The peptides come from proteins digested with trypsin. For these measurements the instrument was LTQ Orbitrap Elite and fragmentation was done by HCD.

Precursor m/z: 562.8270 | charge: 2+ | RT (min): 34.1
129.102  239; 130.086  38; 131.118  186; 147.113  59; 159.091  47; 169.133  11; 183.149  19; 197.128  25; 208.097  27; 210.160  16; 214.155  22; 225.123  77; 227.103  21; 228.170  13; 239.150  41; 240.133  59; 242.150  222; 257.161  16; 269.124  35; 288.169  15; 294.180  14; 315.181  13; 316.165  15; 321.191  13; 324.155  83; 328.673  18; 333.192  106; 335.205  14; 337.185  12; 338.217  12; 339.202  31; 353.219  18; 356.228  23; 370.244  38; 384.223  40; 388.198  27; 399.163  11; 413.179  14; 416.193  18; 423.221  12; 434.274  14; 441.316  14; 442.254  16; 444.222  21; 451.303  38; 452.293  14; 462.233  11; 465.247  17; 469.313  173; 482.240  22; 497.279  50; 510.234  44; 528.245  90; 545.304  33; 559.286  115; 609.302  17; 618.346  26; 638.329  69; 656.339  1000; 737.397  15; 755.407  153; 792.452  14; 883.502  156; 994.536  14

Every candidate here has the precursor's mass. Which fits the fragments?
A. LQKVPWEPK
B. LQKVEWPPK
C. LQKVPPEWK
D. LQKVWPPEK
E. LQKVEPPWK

LQKVPPEWK, candidate C. In terms of matched b and y ions, the counts are 10 for A, 9 for B, 13 for C, 9 for D and 11 for E.

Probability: 0.99
Peak assignments: 129.102 y1-H2O, 130.086 y1-NH3, 147.113 y1, 159.091 imm(W), 169.133 int. VP-CO, 197.128 int. VP, 214.155 a2, 225.123 b2-NH3, 227.103 int. PE, 228.170 int. KV, 242.150 b2, 257.161 int. QK, 294.180 int. VPP, 315.181 y2-H2O, 316.165 y2-NH3, 324.155 int. PPE, 328.673 y5 2+, 333.192 y2, 353.219 b3-NH3, 356.228 int. QKV, 370.244 b3, 413.179 int. PEW, 423.221 int. VPPE, 441.316 a4, 442.254 y7 2+, 444.222 y3-H2O, 451.303 b4-H2O, 462.233 y3, 469.313 b4, 497.279 y8-H2O 2+, 510.234 int. PPEW, 559.286 y4, 638.329 y5-H2O, 656.339 y5, 737.397 y6-H2O, 755.407 y6, 792.452 b7, 883.502 y7, 994.536 y8-NH3